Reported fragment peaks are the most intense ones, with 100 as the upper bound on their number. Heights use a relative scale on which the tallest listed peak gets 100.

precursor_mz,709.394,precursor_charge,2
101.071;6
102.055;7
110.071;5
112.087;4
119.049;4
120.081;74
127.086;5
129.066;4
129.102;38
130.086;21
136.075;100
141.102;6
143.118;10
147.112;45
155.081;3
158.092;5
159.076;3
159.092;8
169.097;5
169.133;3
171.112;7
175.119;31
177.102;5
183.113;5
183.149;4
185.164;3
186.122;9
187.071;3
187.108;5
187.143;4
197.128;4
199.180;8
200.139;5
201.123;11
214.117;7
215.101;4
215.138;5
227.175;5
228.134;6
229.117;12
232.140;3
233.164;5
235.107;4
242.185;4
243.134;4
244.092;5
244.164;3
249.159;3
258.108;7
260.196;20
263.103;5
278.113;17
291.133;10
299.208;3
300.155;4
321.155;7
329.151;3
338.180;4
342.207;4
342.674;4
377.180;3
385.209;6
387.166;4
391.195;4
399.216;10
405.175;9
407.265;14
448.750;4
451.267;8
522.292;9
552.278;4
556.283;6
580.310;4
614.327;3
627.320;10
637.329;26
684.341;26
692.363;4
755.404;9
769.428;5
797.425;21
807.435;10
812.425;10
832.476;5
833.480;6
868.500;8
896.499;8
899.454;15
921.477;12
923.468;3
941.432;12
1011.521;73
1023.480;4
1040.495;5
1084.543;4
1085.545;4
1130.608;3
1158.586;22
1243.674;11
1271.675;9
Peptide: RD(+57.02)NIAGLVDFLK
Conf.: weak, 60%
Other candidates: (+57.02)-RDNIAGLVDFLK (very weak, 5%)
Localization is not certain.
Measured neutral mass: 1416.773 Da
Peak annotations, assuming the first:
immonium R-NH3: 112.087
immonium F: 120.081
y1-H2O: 129.102
y1-NH3: 130.086
y1: 147.112
y2-H2O: 242.185
y2: 260.196
b6++: 342.674
internal GLVD: 385.209
b7++: 399.216
y3: 407.265
b8++: 448.750
y4: 522.292
b4: 556.283
b5: 627.320
b6: 684.341
a7: 769.428
b7: 797.425
a8: 868.500
b8: 896.499
b9: 1011.521
b10: 1158.586
y11-H2O: 1243.674
b11: 1271.675

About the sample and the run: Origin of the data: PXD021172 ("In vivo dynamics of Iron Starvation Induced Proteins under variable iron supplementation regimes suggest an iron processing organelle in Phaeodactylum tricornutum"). The origin of the sample is Phaeodactylum tricornutum. Recorded for this sample: material: cells. Digestion was done with trypsin. Instrument | Q Exactive Plus.